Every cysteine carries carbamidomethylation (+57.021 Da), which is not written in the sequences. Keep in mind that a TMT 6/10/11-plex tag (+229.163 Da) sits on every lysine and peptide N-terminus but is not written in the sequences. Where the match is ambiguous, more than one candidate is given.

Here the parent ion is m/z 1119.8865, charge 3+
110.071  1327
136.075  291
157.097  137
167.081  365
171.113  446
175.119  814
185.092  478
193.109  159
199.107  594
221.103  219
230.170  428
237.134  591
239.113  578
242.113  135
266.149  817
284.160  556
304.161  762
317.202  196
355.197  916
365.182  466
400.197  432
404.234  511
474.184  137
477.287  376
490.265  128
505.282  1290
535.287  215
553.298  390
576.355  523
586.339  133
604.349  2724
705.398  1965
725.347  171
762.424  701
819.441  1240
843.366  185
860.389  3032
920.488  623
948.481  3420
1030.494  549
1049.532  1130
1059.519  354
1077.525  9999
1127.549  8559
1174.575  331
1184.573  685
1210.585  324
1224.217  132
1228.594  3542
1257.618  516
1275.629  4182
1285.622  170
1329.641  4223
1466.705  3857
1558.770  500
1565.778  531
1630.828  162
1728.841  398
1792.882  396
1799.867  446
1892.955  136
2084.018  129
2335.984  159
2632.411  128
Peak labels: Imm-H at 110.071, Imm-Y at 136.075, internal-PS-CO at 157.097, internal-PS-H2O at 167.081, internal-VA at 171.113, y1 at 175.119, internal-PS at 185.092, internal-PT at 199.107, internal-HT-H2O at 221.103, cleaved tag at 230.170, internal-VH at 237.134, internal-HT at 239.113, internal-PSG at 242.113, internal-PSV-H2O at 266.149, internal-PSV at 284.160, y2 at 304.161, b1 at 317.202, internal-PSVA at 355.197, internal-YVH at 400.197, b2 at 404.234, a3 at 477.287, b3 at 505.282, internal-PTPSVA at 553.298, a4 at 576.355, b4-H2O at 586.339, b4 at 604.349, b5 at 705.398, y13-NH3²⁺ at 725.347, b6 at 762.424, b7 at 819.441, y7-NH3 at 843.366, y7 at 860.389, a8 at 920.488, b8 at 948.481, y9 at 1030.494, a9 at 1049.532, b9-H2O at 1059.519, b9 at 1077.525, y10 at 1127.549, b10 at 1174.575, y11-H2O at 1210.585, y11 at 1228.594, b11-H2O at 1257.618, b11 at 1275.629, y12 at 1329.641, y13 at 1466.705, b14 at 1558.770, y14 at 1565.778, y15 at 1728.841, b16 at 1792.882, y16 at 1799.867
Call: SSTVTGGEEPTPSVAYVHTTPGLPSGWEER
Match probability: 99%
Next best: none
Modified residues: only the fixed ones | Elemental formula: C144[13C]4H226N37[15N]O51 | Mass error: +0.4 ppm | Explained intensity: 96% | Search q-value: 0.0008 | Protein match: E3 ubiquitin-protein ligase NEDD4-like (NEDD4L, Q96PU5) | Residues the ladder does not order: P12-V14, G22-L23, P24-E28

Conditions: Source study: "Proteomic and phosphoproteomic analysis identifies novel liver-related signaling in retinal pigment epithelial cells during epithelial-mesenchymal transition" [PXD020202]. The sample was prepared from Homo sapiens. Conditions of this sample: strain: hiPSC-derived retinal pigment epithelium (from IMR-90 fibroblast iPSCs); material: cells. Peptides were generated by digestion with trypsin. Spectrometer: Q Exactive. These are deconvoluted peaks, so an ion of higher charge, the precursor included, can appear at its 1+ m/z.